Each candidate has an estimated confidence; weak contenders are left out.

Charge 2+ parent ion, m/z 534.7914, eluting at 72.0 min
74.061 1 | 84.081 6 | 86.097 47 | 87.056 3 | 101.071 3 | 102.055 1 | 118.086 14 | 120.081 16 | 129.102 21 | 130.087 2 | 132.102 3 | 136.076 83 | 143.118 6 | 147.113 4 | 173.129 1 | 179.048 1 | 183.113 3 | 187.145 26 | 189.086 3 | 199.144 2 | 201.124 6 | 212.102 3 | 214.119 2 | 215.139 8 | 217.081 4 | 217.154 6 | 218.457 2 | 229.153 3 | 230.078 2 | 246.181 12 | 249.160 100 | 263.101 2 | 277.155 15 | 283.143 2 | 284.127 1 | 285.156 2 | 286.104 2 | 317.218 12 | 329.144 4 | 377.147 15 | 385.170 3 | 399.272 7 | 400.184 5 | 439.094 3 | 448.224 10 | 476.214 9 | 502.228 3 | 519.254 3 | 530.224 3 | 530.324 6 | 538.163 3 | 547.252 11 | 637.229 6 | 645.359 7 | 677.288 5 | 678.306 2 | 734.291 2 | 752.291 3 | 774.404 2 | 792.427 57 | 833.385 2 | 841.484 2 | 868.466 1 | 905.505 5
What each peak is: 118.086 -> y1, 246.181 -> y2, 317.218 -> y3, 645.359 -> y6, 792.427 -> y7, 905.505 -> y8, 277.155 -> b2, 229.153 -> y2-NH3, 249.160 -> a2, 214.119 -> NV internal, 230.078 -> DN internal, 263.101 -> FD internal, 285.156 -> NVA internal, 329.144 -> DNV internal, 377.147 -> FDN internal, 400.184 -> DNVA internal, 476.214 -> FDNV internal, 84.081 -> imm. K-NH3, 86.097 -> imm. L/I, 87.056 -> imm. N, 120.081 -> imm. F, 136.076 -> imm. Y
Proposed peptide: YIFDNVAKV (99%)
PTMs: none
Molecular formula: C51H77N11O14
Matched intensity: 69%
Protein: Reticulocalbin-1 (RCN1, Q15293)
Protein positions: 115-123
Order taken from the database: D4-V6

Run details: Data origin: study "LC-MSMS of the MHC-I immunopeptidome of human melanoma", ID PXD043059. Species: Homo sapiens. The peptides were not produced by a protease digestion step. Measured on orbitrap.